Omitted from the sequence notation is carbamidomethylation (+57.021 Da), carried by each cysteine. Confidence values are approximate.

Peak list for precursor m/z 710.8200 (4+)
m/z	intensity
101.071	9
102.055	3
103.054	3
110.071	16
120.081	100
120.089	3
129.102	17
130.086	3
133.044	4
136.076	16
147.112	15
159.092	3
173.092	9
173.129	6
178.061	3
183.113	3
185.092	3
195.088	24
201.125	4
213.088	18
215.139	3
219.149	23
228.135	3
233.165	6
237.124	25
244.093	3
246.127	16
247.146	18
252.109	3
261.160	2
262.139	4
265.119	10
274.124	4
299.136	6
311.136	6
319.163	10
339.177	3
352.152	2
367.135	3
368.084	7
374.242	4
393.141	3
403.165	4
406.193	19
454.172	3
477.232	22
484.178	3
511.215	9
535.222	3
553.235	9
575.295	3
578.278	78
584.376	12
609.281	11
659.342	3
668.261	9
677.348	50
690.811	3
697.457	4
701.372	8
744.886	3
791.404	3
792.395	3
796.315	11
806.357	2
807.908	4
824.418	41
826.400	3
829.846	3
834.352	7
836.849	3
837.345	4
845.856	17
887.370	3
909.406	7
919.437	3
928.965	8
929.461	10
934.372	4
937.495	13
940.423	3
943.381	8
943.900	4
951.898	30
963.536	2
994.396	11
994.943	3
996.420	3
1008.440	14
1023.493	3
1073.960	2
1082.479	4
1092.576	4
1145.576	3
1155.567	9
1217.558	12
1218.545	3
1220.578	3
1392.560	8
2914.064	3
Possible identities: {"GHGDSVDQLCWHPSNPDLFVTASGDK via the M+1 peak": 0.90}
Mods: only the fixed ones
Share of listed intensity explained: 74%
Organism: Homo sapiens
Measured neutral mass: 2839.251 Da (M+1 peak)
Peak labels:
- immonium Q, 101.071
- immonium H, 110.071
- immonium F, 120.081
- y1-H2O+, 129.102
- y1-NH3+, 130.086
- immonium C(cam), 133.044
- y1+, 147.112
- immonium W, 159.092
- int. TA, 173.092
- int. VT-CO, 173.129
- int. VT-H2O, 183.113
- int. PS, 185.092
- b2+, 195.088
- int. VT, 201.125
- int. PD, 213.088
- int. FV-CO, 219.149
- int. LF-CO, 233.165
- int. DQ, 244.093
- int. LC-CO, 246.127
- int. FV, 247.146
- b3+, 252.109
- int. LF, 261.160
- y2+, 262.139
- int. LC, 274.124
- int. PSN, 299.136
- y3+, 319.163
- y7++, 339.177
- b4+, 367.135
- y4+, 406.193
- b5+, 454.172
- y5+, 477.232
- int. CWH, 484.178
- int. PSNPD, 511.215
- b10++, 535.222
- b6+, 553.235
- y11++, 575.295
- y6+, 578.278
- y7-H2O+, 659.342
- b7+, 668.261
- y7+, 677.348
- b8+, 796.315
- y8+, 824.418
- b15-H2O++, 836.849
- b15-NH3++, 837.345
- b15++, 845.856
- b9+, 909.406
- y9+, 937.495
- b17-NH3++, 943.381
- b17++, 951.898
- b18++, 1008.440
- b22++, 1217.558
- b12+, 1392.560

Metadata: The sample is from Homo sapiens. The sample: strain: MCF7; material: cell line. Protease used: trypsin. Fragmentation by HCD.